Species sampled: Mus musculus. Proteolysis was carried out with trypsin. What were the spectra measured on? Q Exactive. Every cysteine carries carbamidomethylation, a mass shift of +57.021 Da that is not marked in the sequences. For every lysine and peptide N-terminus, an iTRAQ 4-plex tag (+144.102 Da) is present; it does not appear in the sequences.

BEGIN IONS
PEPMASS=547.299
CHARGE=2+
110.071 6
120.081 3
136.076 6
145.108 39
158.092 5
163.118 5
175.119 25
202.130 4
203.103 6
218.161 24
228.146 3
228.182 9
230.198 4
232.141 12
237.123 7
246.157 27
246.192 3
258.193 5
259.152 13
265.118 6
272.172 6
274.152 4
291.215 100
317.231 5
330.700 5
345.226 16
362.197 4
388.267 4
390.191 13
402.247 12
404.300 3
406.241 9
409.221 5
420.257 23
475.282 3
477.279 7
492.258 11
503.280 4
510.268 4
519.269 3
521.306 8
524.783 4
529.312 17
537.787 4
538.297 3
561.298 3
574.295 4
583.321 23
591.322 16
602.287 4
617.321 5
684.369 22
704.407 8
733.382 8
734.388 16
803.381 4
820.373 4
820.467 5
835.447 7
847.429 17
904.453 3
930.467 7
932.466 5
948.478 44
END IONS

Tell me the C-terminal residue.
K (lysine).

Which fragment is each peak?
291.22 = y1, 406.24 = y2, 477.28 = y3, 591.32 = y4, 704.41 = y5, 835.45 = y6, 259.15 = b1, 390.19 = b2, 503.28 = b3, 617.32 = b4, 803.38 = b6, 574.30 = y4-17, 409.22 = y6-18^2, 362.20 = a2, 475.28 = a3, 538.30 = prec-18^2, 145.11 = intact tag

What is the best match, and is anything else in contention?
NMINADK [very high, 99%]